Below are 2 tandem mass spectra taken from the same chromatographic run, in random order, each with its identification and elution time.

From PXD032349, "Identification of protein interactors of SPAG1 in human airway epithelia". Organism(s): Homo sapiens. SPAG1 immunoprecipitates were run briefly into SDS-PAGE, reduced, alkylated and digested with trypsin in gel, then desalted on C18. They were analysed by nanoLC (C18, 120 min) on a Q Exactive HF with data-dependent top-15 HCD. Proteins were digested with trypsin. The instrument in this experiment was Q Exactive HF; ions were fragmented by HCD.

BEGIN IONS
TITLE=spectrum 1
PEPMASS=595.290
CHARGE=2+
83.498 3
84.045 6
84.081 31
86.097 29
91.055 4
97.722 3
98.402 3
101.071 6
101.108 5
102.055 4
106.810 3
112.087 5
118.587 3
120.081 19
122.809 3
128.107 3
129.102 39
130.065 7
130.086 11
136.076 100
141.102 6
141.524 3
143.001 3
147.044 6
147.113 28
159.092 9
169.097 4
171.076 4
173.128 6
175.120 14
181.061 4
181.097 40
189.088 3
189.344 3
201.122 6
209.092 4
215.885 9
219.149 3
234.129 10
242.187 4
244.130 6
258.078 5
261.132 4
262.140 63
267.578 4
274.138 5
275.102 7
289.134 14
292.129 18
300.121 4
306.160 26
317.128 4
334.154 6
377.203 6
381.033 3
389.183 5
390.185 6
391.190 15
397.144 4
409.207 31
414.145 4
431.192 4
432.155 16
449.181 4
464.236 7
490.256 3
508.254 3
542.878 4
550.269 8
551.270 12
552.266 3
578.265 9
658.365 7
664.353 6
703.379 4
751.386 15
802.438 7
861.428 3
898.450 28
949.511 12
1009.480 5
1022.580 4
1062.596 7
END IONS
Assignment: YQFSLSSTEK
Certainty: 0.99
Competing matches: none found
Matched peaks: 84.045 is Imm-E-H2O, 84.081 is Imm-K-NH3, 86.097 is Imm-L/I, 101.071 is Imm-Q, 101.108 is Imm-K, 102.055 is Imm-E, 120.081 is Imm-F, 129.102 is y1-H2O, 130.086 is y1-NH3, 136.076 is Imm-Y, 147.113 is y1, 275.102 is b2-NH3, 292.129 is b2, 377.203 is y3, 464.236 is y4, 551.270 is y5, 664.353 is y6, 751.386 is y7, 898.450 is y8, 1009.480 is y9-NH3
Looks chimeric with: KLFVQDLATR/2 at m/z 595.85, with 175.120 is y1, 242.187 is b2, 703.379 is y6, 802.438 is y7, 949.511 is y8, 1062.596 is y9
tR = 48.0 min

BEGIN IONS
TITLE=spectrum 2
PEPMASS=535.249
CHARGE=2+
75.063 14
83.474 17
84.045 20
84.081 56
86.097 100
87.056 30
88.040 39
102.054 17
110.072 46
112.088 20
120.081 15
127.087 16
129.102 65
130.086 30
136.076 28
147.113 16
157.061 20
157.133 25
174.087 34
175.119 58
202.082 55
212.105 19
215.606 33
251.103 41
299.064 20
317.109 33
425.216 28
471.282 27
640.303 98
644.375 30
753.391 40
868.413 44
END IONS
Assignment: NSDISQSYR
Certainty: 0.99
Competing matches: none found
Matched peaks: 84.045 is Imm-Q-NH3, 86.097 is Imm-L/I, 87.056 is a1, 88.040 is Imm-D, 112.088 is Imm-R-NH3, 136.076 is Imm-Y, 174.087 is a2, 175.119 is y1, 202.082 is b2, 251.103 is internal-SY, 317.109 is b3, 425.216 is y3, 640.303 is y5, 753.391 is y6, 868.413 is y7
tR = 19.8 min